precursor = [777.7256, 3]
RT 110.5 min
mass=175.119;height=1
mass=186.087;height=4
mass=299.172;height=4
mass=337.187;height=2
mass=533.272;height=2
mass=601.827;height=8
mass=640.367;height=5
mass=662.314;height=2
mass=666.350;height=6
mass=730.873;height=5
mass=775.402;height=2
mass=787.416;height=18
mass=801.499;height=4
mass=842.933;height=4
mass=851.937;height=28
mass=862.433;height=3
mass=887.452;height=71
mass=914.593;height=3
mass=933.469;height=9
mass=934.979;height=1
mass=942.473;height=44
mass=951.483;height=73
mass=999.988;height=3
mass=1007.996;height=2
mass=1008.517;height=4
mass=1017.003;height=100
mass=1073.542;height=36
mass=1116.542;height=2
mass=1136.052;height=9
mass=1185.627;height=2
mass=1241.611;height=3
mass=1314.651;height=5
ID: ANLMQAEIEELRASLEQTER (0.99)
PTMs: none | Calculated mass: 2330.1536 Da | Precursor error: +0.6 ppm | Explained intensity: 93% | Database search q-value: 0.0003 | Precursor neutral mass: 2330.155 Da
Ions assigned: 175.119 (y1); 533.272 (y4); 662.314 (y5); 775.402 (y6); 862.433 (y7); 933.469 (y8); 601.827 (y10²⁺); 666.350 (y11²⁺); 730.873 (y12²⁺); 787.416 (y13²⁺); 851.937 (y14²⁺); 887.452 (y15²⁺); 951.483 (y16²⁺); 1017.003 (y17²⁺); 1073.542 (y18²⁺); 186.087 (b2); 299.172 (b3); 1185.627 (y10-NH3); 1314.651 (y11-NH3); 842.933 (y14-H2O²⁺); 942.473 (y16-H2O²⁺); 1007.996 (y17-H2O²⁺)

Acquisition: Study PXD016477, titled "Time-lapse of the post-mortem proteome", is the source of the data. Sample from Mus musculus. This study follows the proteome of the mouse mandible (dentary) through post-mortem time to see which cellular pathways persist or change after death. Dentaries from adult male mice kept at 21 °C after death were collected at 1, 3, 6, 24, 96, 168 and 720 h post-mortem, with three or four dentaries per time point, and compared by label-free spectral counting. The sample was digested using trypsin. Spectrometer: Q Exactive.